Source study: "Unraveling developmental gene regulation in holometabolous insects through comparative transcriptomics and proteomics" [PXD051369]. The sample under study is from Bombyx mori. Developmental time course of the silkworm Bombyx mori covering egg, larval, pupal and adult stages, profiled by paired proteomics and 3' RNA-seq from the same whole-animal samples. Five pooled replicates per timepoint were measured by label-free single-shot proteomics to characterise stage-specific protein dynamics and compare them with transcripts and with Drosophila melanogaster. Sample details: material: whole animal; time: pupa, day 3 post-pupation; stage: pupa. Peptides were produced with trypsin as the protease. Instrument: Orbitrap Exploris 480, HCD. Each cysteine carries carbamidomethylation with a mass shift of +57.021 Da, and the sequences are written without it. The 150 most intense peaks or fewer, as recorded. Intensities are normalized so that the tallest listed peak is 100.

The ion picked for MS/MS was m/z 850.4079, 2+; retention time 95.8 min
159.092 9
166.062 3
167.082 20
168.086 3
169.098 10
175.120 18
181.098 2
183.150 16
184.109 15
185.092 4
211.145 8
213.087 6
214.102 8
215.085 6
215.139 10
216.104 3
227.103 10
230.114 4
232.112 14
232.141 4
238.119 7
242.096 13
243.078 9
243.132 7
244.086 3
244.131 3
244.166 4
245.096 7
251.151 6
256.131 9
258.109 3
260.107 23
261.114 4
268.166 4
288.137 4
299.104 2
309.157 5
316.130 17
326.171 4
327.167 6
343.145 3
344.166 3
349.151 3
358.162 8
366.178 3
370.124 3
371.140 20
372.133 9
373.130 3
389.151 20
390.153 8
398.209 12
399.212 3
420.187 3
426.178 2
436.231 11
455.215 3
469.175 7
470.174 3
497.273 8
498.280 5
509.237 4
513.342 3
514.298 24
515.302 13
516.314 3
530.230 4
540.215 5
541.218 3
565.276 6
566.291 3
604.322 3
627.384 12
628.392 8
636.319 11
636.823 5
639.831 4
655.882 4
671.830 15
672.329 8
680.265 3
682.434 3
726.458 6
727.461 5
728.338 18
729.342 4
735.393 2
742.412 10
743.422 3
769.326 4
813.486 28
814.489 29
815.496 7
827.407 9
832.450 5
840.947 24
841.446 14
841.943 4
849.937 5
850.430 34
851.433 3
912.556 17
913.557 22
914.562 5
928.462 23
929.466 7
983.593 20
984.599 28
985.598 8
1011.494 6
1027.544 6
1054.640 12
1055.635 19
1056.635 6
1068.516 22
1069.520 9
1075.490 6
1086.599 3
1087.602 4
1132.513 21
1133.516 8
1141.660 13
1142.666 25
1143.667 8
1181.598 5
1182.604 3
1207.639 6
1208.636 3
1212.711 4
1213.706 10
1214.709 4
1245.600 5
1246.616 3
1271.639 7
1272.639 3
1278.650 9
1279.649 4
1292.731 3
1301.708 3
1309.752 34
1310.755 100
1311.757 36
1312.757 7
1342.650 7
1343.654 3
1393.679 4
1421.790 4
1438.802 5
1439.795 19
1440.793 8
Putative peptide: LEDPLGM(+15.99)TVYEGFGR (confidence 99%)
Modified residues: oxidation on M7
Chemical formula: C75H114N18O25S
Calculated mass: 1698.7923 Da
Error: +5.2 ppm
Share of listed intensity explained: 19%
Source protein: Ig-like domain-containing protein (A0A8R2LWB6)
Position in protein: 154-168
Measured neutral mass: 1698.801 Da
Interpreted peaks:
- y8, 928.462
- y10-CH4SO, 1068.516
- y10, 1132.513
- y1, 175.120
- y6, 728.338
- y12 2+, 671.830
- y4, 436.231
- a2, 215.139
- y10-CH4SO isotope, 1069.520
- y12-CH4SO, 1278.650
- y7, 827.407
- y10 isotope, 1133.516
- y12 2+ isotope, 672.329
- b3, 358.162
- b2, 243.132
- y8 isotope, 929.466
- y12, 1342.650
- y5, 565.276
- y9, 1075.490
- y9-CH4SO, 1011.494
- y11, 1245.600
- y11-CH4SO, 1181.598
- y6 isotope, 729.342
- y2, 232.141
- y12-CH4SO 2+, 639.831
- y12-CH4SO isotope, 1279.649
- y13-CH4SO, 1393.679
- b4, 455.215
- y11-CH4SO isotope, 1182.604
- y12 isotope, 1343.654
Probably mixed in: QMEPASAAVSVLPLER [z=2] - b2 260.107, b3 389.151, y4 514.298, y5 627.384, y6 726.458, y7 813.486, y8 912.556, y9 983.593, y11 1141.660, y13 1309.752, y14 1438.802